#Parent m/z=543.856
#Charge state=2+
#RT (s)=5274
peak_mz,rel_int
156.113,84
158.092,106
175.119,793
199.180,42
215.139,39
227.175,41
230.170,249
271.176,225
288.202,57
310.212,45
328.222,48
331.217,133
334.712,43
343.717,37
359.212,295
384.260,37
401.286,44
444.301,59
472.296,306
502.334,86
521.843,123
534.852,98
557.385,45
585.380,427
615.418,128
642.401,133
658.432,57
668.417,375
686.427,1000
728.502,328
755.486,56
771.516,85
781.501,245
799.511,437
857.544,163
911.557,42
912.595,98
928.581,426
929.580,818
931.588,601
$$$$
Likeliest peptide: [TMT6plex]-ELLTIIR
Conf.: 85%
Other contenders: [TMT6plex]-ELLTILR (15%)
PTMs: a TMT 6/10/11-plex tag on the N-terminus; Monoisotopic mass: 1085.7011 Da; Cleavages seen: 6 of 6; Precursor neutral mass: 1085.697 Da; Order taken from the database: none
Marked peaks for the first candidate:
b4 686.427
y1 175.119
b5 799.511
b3 585.380
b4-H2O 668.417
y6 728.502
b2 472.296
b1 359.212
whole tag 230.170
b5-H2O 781.501
y2-NH3 271.176
a1 331.217
y5 615.418
y1-NH3 158.092
precursor-H2O 2+ 534.852
b6 912.595
y4 502.334
a5 771.516
a2 444.301
a4 658.432
y2 288.202
int. LLT 328.222
a3 557.385
int. LLT-H2O 310.212
y3 401.286
int. LL-CO 199.180
int. LL 227.175
int. LT 215.139
y3-NH3 384.260

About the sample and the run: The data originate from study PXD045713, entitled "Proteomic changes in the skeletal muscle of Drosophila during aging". The sample was obtained from Drosophila melanogaster. Recorded for this sample: run type: fraction series; strain: w1118; material: thorax (skeletal muscle), male; mixed conditions: age 1 week and 8 weeks; fraction: 4. Digestion: trypsin. Setup: Orbitrap Fusion, HCD.